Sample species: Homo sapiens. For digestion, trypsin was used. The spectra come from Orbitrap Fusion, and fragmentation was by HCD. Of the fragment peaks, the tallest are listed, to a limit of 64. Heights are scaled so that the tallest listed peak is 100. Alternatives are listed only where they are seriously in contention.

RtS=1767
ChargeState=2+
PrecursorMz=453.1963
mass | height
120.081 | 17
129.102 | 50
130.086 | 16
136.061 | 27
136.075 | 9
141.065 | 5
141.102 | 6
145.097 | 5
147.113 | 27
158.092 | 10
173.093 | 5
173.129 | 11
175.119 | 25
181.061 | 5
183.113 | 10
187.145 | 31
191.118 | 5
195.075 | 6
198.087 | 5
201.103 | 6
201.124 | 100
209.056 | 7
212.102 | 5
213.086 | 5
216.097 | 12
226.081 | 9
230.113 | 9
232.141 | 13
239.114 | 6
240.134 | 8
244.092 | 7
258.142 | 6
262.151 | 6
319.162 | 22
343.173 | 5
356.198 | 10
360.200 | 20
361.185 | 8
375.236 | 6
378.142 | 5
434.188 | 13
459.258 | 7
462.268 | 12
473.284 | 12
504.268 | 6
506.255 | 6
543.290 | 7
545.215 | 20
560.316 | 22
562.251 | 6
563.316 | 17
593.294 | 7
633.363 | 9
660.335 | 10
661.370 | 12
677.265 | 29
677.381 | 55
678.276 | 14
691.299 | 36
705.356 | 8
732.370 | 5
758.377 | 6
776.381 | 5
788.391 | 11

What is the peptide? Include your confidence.
DLDQDGDK
Estimated confidence: secure
Not ruled out: none

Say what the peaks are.
129.102 is y1-H2O, 130.086 is y1-NH3, 147.113 is y1, 201.124 is a2, 319.162 is y3, 434.188 is y4, 545.215 is y5-NH3, 562.251 is y5, 677.265 is y6

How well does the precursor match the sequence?
Calculation gives m/z 453.1960, hence an error of +0.7 ppm.

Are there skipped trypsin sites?
Count: 0.

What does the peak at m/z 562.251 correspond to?
m/z 562.251 is labelled y5, which refers to the last 5 residues (QDGDK), charge 1+.